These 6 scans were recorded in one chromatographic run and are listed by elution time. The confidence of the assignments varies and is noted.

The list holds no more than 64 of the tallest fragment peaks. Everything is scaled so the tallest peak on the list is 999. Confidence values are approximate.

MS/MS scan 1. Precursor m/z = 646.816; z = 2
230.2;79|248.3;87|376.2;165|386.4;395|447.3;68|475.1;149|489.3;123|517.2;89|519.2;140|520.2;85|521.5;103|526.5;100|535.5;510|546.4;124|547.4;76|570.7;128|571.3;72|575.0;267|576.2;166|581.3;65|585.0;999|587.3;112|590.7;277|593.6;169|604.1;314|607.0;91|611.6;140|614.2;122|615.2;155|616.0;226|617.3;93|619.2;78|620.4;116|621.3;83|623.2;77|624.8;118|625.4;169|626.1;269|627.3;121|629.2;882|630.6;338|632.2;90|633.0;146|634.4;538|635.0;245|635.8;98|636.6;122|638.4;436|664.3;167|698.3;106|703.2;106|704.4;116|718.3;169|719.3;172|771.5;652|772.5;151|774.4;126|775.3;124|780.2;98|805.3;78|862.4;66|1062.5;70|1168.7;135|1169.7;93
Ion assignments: {"y5": 519.2, "y10²⁺": 526.5, "b4": 575.0, "y11-H2O²⁺": 581.3, "b5-H2O": 614.2, "b5-NH3": 615.2, "b5": 632.2, "b6": 703.2, "y8": 718.3, "b7": 774.4}
Call: (+42.01)-AQYK(+42.01)GAASEAGR
Conf.: 0.90
Lower-ranked matches: n/a
Formula: C54H85N17O20
Bond coverage: 5 of 11
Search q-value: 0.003
From protein: Protein FAM50A (FAM50A, Q14320)
Protein's organism: Homo sapiens

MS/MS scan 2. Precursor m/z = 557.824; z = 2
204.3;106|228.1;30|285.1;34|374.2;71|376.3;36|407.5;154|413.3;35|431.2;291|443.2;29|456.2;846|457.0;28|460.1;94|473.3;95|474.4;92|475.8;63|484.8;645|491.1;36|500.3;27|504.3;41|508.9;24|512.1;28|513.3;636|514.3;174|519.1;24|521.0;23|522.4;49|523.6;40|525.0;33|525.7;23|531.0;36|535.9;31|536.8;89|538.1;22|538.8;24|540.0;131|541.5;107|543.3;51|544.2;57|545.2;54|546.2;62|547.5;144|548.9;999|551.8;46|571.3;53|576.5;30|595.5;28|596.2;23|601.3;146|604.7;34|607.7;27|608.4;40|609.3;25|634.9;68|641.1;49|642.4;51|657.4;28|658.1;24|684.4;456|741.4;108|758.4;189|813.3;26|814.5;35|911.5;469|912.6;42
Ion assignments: {"b3-H2O": 413.3, "b3": 431.2, "p-H2O²⁺": 548.9, "b5": 657.4, "y5": 684.4}
Call: (+229.16)-GGSPEIK(+42.01)R
Conf.: 0.75
Lower-ranked matches: n/a

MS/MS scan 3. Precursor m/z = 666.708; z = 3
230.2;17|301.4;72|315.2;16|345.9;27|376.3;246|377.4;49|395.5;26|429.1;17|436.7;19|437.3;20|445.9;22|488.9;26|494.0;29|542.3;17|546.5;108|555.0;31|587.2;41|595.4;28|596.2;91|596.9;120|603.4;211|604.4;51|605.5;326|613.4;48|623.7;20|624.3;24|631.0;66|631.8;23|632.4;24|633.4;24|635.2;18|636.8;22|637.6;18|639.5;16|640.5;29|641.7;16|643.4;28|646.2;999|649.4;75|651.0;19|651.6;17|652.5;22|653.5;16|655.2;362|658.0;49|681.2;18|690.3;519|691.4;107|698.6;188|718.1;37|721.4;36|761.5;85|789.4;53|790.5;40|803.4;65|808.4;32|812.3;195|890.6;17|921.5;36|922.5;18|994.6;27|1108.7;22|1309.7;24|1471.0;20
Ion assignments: {"y4²⁺": 345.9, "y1": 376.3, "y1 13C": 377.4, "y5²⁺": 395.5, "y6²⁺": 445.9, "b7-H2O²⁺": 488.9, "y2": 546.5, "b8²⁺": 555.0, "y8²⁺": 596.2, "y3": 603.4, "y3 13C": 604.4, "b9²⁺": 605.5, "b10-H2O²⁺": 646.2, "b10²⁺": 655.2, "y4": 690.3, "y4 13C": 691.4, "b11²⁺": 698.6, "b12-H2O²⁺": 718.1, "b5": 721.4, "y5": 789.4, "b6": 808.4, "b13²⁺": 812.3, "y6": 890.6, "b7": 994.6, "b8": 1108.7}
Call: (+229.16)-APPPESWNTVSGK(+42.01)K(+229.16)
Conf.: 0.99
Lower-ranked matches: n/a
Formula: C85[13C]8H146N20[15N]2O26
Bond coverage: 9 of 13
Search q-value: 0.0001
From protein: OTU domain-containing protein 4 (OTUD4, Q01804)
Protein's organism: Homo sapiens

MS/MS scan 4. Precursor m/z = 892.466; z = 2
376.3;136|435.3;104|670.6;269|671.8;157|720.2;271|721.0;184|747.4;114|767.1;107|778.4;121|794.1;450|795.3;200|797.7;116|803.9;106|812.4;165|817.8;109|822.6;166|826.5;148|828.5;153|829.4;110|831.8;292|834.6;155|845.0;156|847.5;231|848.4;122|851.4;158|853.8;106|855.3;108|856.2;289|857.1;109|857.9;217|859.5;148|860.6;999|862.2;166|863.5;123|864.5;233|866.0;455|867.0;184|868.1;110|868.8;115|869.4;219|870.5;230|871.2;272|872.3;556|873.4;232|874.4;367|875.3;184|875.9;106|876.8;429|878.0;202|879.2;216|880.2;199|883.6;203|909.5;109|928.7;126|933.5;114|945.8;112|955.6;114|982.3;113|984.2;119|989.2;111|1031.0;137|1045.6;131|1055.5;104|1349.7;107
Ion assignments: {"y3": 435.3, "b4": 747.4, "b5-NH3": 859.5, "p-H2O²⁺": 883.6, "b9": 1349.7}
Call: (+229.16)-AK(+42.01)FEELNMDLFR
Conf.: 0.90
Lower-ranked matches: n/a
Formula: C78[13C]4H127N18[15N]O23S
Bond coverage: 2 of 11
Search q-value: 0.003
From protein: Endoplasmic reticulum chaperone BiP (HSPA5, P11021)
Protein's organism: Homo sapiens

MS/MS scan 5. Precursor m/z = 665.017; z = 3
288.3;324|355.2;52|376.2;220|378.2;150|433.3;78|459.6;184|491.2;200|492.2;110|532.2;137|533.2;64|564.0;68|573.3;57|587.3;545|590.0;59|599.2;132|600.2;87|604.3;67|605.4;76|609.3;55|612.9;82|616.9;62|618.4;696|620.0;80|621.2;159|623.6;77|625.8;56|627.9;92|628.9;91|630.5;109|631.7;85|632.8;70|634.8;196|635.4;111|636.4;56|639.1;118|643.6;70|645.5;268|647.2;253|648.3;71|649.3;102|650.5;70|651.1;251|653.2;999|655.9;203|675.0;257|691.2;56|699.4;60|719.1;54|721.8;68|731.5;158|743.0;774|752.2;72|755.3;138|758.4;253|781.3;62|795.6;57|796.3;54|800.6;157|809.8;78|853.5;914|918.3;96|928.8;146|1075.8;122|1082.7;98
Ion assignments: {"y2": 288.3, "b4²⁺": 378.2, "y10³⁺ or b5²⁺": 459.6, "y4": 532.2, "b3 or b7²⁺": 618.4, "y9²⁺": 620.0, "y5": 645.5, "b8²⁺": 675.0, "b9²⁺": 731.5, "b4": 755.3, "y6": 758.4, "b10²⁺": 796.3, "b11²⁺": 853.5, "b5": 918.3, "y7": 928.8, "y8": 1075.8}
Call: (+229.16)-DWSHYFK(+42.01)IIEDLR
Conf.: 0.99
Lower-ranked matches: n/a
Formula: C91[13C]4H138N21[15N]O25
Bond coverage: 8 of 12
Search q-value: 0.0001
From protein: Keratin, type I cytoskeletal 18 (KRT18, P05783)
Protein's organism: Homo sapiens

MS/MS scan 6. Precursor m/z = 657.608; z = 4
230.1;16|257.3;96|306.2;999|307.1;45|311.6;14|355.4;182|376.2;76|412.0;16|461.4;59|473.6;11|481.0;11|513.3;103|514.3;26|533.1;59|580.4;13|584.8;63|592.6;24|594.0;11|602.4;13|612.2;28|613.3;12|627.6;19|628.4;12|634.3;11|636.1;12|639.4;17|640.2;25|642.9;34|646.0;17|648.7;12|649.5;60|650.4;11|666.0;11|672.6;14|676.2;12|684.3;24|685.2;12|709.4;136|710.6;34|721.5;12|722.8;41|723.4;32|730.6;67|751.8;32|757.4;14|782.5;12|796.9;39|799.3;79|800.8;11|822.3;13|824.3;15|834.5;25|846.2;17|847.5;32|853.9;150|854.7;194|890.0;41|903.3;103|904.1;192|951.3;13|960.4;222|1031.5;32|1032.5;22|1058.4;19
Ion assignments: {"y2²⁺": 257.3, "y4²⁺": 355.4, "y1": 376.2, "y6²⁺": 461.4, "y2": 513.3, "y2 13C": 514.3, "b8²⁺": 584.8, "y8²⁺": 592.6, "b9-H2O²⁺": 640.2, "b9²⁺": 649.5, "b4": 684.3, "b4 13C": 685.2, "y4": 709.4, "y4 13C": 710.6, "b10²⁺": 722.8, "y10²⁺": 730.6, "b11²⁺": 796.9, "y12²⁺": 834.5, "b12²⁺": 853.9, "b13²⁺": 903.3, "b6 or b14²⁺": 960.4, "b7": 1031.5, "b7 13C": 1032.5}
Call: (+229.16)-GYSFYLAHEFFDVLPVHK(+229.16)
Conf.: 0.99
Lower-ranked matches: n/a
Formula: C123[13C]8H185N25[15N]2O30
Bond coverage: 12 of 17
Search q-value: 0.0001
From protein: Protein arginine methyltransferase NDUFAF7, mitochondrial (NDUFAF7, Q7L592)
Protein's organism: Homo sapiens

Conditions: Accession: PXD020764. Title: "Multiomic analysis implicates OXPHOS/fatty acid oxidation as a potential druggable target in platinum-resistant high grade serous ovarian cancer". Taxonomy: Homo sapiens. Cell lysates digested, acetyl-lysine peptides enriched with an antibody, TMT-10plex labelled with a pooled bridge channel, analysed by LC-MS/MS on an Orbitrap Fusion. Conditions of this sample: material: cells; health: high grade serous ovarian cancer; extract: acetyl-lysine peptide enrichment (acetylome); multiplexed conditions: cell line pairs (platinum-sensitive and resistant), carboplatin 8 h, 24 h or vehicle, plus bridge channel. The protease here was trypsin. Setup: Orbitrap Fusion, CID. Fragment m/z values are accurate only to about 0.5.